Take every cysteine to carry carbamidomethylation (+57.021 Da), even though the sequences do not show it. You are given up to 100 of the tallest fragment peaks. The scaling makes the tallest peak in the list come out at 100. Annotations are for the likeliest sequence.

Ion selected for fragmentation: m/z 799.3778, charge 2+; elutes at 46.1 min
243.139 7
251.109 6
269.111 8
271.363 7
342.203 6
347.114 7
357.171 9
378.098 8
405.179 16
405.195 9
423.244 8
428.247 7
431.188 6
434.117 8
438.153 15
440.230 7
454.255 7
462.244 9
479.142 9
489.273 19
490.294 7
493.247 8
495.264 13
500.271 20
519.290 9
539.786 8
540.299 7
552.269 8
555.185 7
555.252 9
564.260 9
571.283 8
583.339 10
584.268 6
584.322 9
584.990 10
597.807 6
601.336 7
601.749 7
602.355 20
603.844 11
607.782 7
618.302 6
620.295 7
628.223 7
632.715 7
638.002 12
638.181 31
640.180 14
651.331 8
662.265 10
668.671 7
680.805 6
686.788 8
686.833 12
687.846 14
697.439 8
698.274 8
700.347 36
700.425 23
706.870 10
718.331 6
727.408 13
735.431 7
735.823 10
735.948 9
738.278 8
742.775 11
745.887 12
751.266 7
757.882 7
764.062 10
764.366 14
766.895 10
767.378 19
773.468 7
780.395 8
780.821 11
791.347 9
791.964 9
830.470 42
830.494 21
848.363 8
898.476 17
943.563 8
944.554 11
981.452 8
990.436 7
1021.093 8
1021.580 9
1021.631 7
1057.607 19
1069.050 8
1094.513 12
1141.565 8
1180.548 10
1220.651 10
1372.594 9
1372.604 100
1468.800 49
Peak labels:
489.273  y5
602.355  y6 +L
830.470  y8 +EV
943.563  y9 +L
1057.607  y10 +N
1220.651  y11 +Y
378.098  b3 +GCC
1180.548  b10
342.203  y7-H2O++
638.181  b5-NH3
751.266  b6-NH3
Candidates:
#1 GCCYNLEVLAGDVK (fairly confident, 90%)
Modifications: only the fixed ones; Matched intensity: 15%; Bonds covered: 7 of 13; Observed mass: 1596.741 Da; Order not fixed by the main ion series: G1-C3, E7-V8, G11-K14

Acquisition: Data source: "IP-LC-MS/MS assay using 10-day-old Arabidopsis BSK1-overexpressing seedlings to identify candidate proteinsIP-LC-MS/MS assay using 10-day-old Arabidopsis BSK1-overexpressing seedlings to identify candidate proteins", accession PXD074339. The sample under study is from Arabidopsis thaliana. Sample details: material: seedlings; time: 10 days; extract: anti-GFP immunoprecipitation. Enzymatic digestion was performed using trypsin. Mass spectrometer timsTOF Pro, fragmentation CID.